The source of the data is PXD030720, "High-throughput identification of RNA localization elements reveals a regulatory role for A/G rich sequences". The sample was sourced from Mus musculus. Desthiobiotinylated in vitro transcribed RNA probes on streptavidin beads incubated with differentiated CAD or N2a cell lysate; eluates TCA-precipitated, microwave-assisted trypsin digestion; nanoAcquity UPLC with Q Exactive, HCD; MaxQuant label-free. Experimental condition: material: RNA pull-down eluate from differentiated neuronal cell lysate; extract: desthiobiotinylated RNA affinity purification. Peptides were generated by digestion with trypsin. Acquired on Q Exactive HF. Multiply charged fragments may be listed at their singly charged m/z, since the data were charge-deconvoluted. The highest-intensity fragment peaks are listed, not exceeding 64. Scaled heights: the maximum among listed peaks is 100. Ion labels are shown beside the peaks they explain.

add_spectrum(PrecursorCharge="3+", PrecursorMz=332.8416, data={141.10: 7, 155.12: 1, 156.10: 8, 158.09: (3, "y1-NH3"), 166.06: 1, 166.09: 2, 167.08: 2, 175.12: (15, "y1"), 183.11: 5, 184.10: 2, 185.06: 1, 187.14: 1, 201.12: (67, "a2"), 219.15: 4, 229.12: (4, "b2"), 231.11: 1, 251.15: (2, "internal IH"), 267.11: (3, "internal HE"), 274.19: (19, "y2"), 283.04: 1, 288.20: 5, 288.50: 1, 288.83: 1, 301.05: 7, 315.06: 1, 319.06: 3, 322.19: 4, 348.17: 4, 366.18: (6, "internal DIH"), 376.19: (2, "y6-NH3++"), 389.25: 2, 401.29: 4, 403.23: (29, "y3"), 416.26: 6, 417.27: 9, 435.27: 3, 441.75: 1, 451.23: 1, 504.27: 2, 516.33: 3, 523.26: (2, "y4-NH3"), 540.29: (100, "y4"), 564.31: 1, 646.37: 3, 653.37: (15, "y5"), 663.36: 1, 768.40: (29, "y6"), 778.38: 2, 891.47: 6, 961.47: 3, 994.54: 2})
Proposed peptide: DIDIHEVR [high]
Modifications: none | Formula: C42H69N13O15 | Theoretical neutral mass: 995.5036 Da | Precursor mass error: -0.6 ppm | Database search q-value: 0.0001 | Taxon: Mus musculus | Residues the ladder does not order: D1-I2